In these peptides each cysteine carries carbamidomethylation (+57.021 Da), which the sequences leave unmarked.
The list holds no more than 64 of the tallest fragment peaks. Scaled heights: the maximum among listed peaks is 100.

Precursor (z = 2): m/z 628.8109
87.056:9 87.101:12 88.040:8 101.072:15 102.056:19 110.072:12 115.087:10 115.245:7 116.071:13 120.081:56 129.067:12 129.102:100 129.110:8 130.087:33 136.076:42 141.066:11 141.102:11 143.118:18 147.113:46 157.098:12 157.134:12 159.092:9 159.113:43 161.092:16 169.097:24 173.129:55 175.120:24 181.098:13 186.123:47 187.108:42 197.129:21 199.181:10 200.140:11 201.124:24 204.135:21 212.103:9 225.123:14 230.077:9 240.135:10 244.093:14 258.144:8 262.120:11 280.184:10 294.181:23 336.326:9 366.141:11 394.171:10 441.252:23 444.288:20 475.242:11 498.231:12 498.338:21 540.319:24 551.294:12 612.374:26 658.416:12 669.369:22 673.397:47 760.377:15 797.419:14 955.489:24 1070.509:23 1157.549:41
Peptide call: VSDGTQEVFFK (0.99)
Calculated mass: 1255.6085 Da
Protein: SUMO family protein (SMT3, Q59W54)
Measured neutral mass: 1255.607 Da
Peaks accounted for: 147.11 y1, 294.18 y2, 441.25 y3, 540.32 y4, 797.42 y6, 955.49 y8, 1070.51 y9, 1157.55 y10, 187.11 b2, 129.10 y1-H2O, 130.09 y1-NH3, 169.10 b2-H2O, 159.11 a2, 88.04 Imm-D, 101.07 Imm-Q, 102.06 Imm-E, 120.08 Imm-F

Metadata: Source organism: Candida albicans. Protein cleavage by trypsin. The instrument was Q Exactive.